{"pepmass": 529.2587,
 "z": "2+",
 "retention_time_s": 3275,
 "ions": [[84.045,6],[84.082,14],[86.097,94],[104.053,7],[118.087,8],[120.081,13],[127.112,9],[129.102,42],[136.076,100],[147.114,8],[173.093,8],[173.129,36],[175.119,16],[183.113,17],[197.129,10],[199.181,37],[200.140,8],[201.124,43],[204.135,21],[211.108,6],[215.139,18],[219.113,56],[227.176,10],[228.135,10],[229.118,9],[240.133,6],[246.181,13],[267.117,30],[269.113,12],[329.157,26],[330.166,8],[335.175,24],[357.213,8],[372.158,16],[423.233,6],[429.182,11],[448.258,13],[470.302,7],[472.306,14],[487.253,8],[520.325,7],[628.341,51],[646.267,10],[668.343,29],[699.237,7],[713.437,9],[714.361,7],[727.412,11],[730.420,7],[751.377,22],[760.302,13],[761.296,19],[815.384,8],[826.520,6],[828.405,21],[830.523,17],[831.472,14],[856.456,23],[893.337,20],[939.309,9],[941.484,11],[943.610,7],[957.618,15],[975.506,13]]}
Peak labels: y1 = 147.114; y2 = 204.135; y3 = 335.175; y4 = 448.258; y6 = 668.343; y7 = 815.384; y1-H2O = 129.102; y7-CH4SO = 751.377; b3-H2O = 372.158; b4-H2O = 429.182; a2 = 215.139; immonium E-H2O = 84.045; immonium K-NH3 = 84.082; immonium L/I = 86.097; immonium M = 104.053; immonium Y = 136.076
Top hit: ELM(ox)GYIMGK - 99%
Calculated monoisotopic mass: 1056.4984 Da | Precursor mass error: +4.2 ppm | Backbone bonds with an ion: 6 of 8 | From protein: N-alpha-acetyltransferase 20 (NAA20, P61599) | Measured neutral mass: 1056.503 Da | Residues whose order the peaks leave open: E1-L2, G4-Y5

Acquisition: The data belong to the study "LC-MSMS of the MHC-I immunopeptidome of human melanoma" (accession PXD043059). The sample derives from Homo sapiens. Recorded for this sample: extract: MHC class I immunoprecipitated peptides. Prep note: protease digestion skipped. What were the spectra measured on? orbitrap.